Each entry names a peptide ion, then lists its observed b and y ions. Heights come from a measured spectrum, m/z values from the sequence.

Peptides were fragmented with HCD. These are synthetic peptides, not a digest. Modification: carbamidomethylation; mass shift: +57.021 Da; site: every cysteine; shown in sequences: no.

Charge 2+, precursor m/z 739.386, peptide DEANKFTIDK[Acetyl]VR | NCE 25
920.52	999 "y7"
773.45	599 "y6"
681.87	500 "y11++"
617.35	420 "y10++"
581.83	270 "y9++"
444.29	240 "y3"
705.32	240 "b6"
245.08	170 "b2"
559.32	170 "y4"
1048.61	170 "y8"
430.16	160 "b4"
672.40	160 "y5"
1034.48	140 "b9"
316.11	120 "b3"
524.81	120 "y8++"
558.25	90 "b5"
175.12	80 "y1"
1162.66	80 "y9"
919.45	60 "b8"
1303.65	50 "b11"
806.37	40 "b7"
274.19	30 "y2"
1233.69	30 "y10"
1204.58	10 "b10"

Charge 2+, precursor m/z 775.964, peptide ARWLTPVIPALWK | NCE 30
937.56	999 "b8"
333.19	749 "y2"
1218.74	749 "b11"
614.37	666 "y5"
1105.65	375 "b10"
147.11	291 "y1"
824.48	208 "b7"
1404.82	208 "b12"
446.28	166 "y3"
517.81	166 "b9++"
628.36	166 "b5"
469.28	125 "b8++"
923.57	125 "y8"
228.15	83 "b2"
553.33	83 "b10++"
702.91	42 "b12++"
727.45	42 "y6"

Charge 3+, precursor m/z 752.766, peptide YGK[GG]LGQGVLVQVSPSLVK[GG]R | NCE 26
813.49	999 "y6"
900.53	959 "y7"
999.59	440 "y8"
1127.65	290 "y9"
407.25	270 "y6++"
917.48	240 "b8"
1030.57	230 "b9"
450.77	180 "y7++"
629.35	170 "b11++"
1129.64	170 "b10"
576.31	140 "b4"
463.23	130 "b3"
565.32	130 "b10++"
515.79	110 "b9++"
761.39	110 "b6"
678.89	100 "b12++"
716.44	100 "y5"
840.99	90 "y15++"
175.12	80 "y1"
722.40	80 "b13++"
1257.69	80 "b11"
417.26	70 "y2"
1226.72	70 "y10"
613.86	60 "y10++"
459.25	50 "b8++"
633.34	50 "b5"
564.33	40 "y9++"
818.42	40 "b7"
897.53	40 "y16++"

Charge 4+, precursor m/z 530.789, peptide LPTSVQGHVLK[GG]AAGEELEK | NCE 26
669.69	999 "y18+++"
704.35	629 "y6"
637.34	370 "y17+++"
775.38	350 "y7"
846.42	170 "y8"
211.14	120 "b2"
518.28	120 "y4"
811.93	120 "y14++"
147.11	110 "y1"
647.32	110 "y5"
472.94	100 "b13+++"
449.26	90 "b12+++"
861.46	90 "y15++"
904.98	90 "y16++"
603.65	70 "y16+++"
747.90	70 "y13++"
410.72	60 "b8++"
460.25	60 "b9++"
544.78	60 "y9++"
955.50	60 "y17++"
637.86	50 "b11++"
658.68	50 "b18+++"
389.24	40 "y3"
650.86	40 "y11++"
719.39	40 "y12++"
276.16	30 "y2"
388.20	30 "y7++"
574.64	30 "y15+++"

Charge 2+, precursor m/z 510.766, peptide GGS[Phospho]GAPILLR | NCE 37
611.42	999 "y5"
306.22	160 "y5++"
401.29	140 "y3"
175.12	100 "y1"
514.37	90 "y4"
682.46	70 "y6"
739.48	60 "y7"
288.20	40 "y2"
115.05	10 "b2"
282.05	10 "b3"

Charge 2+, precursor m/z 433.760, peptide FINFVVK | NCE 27
606.36	999 "y5"
719.45	280 "y6"
246.18	170 "y2"
261.16	130 "b2"
492.32	90 "y4"
147.11	80 "y1"
345.25	80 "y3"
375.20	70 "b3"
522.27	20 "b4"

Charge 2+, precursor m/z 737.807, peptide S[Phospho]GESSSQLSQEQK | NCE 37
619.30	999 "y5"
354.07	549 "b3"
732.39	490 "y6"
1121.54	470 "y10"
947.48	340 "y8"
275.17	330 "y2"
404.21	270 "y3"
1034.51	260 "y9"
532.27	240 "y4"
147.11	230 "y1"
225.03	180 "b2"
860.45	130 "y7"
441.10	50 "b4"

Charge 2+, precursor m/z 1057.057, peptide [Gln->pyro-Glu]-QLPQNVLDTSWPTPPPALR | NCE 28
663.35	999 "b6"
650.40	989 "y6"
848.50	929 "y8"
1450.77	280 "y13"
1034.58	260 "y9"
992.50	200 "b9"
564.28	190 "b5"
945.00	180 "y17++"
1337.68	180 "y12"
776.43	170 "b7"
1121.61	150 "y10"
1222.66	120 "y11"
175.12	70 "y1"
553.35	70 "y5"
891.46	60 "b8"
288.20	50 "y2"
456.29	40 "y4"
1549.84	30 "y14"
450.23	20 "b4"
1663.88	20 "y15"